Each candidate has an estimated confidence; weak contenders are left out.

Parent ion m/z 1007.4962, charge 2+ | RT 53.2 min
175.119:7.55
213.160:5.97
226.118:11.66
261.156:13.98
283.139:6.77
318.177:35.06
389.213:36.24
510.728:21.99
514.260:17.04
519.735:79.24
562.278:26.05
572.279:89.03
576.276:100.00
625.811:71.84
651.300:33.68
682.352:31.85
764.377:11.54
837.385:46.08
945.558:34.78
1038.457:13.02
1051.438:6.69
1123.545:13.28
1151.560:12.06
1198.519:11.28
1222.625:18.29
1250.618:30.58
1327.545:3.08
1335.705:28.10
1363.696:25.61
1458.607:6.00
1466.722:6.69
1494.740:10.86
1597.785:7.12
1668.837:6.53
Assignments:
261.16 y2
318.18 y3
389.21 y4
651.30 y6
764.38 y7
514.26 b4
837.39 b7
1038.46 b9
519.74 b9^2+
1151.56 b10
576.28 b10^2+
1250.62 b11
625.81 b11^2+
1363.70 b12
682.35 b12^2+
1494.74 b13
510.73 b9-H2O^2+
1123.55 a10
1222.63 a11
1335.71 a12
213.16 internal-IV
Proposed peptide: ELRDHADSNIVIMMAGNK
Match confidence: 98%
Modified residues: none
Calculated mass: 2012.9772 Da
Precursor error: +0.3 ppm
Explained intensity: 75%

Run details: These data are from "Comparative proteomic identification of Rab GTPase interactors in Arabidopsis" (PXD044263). The sample was obtained from Arabidopsis thaliana. Recorded for this sample: strain: Col-0; material: roots; treatment: naphthyl acetic acid; dose: 5 µM; time: 3 days after treatment (17 days growth); medium: 0.3x Murashige and Skoog, 1% sucrose, liquid; extract: anti-GFP co-immunoprecipitation of crosslinked microsomes. Proteolytic enzyme: trypsin. Spectra from Q Exactive.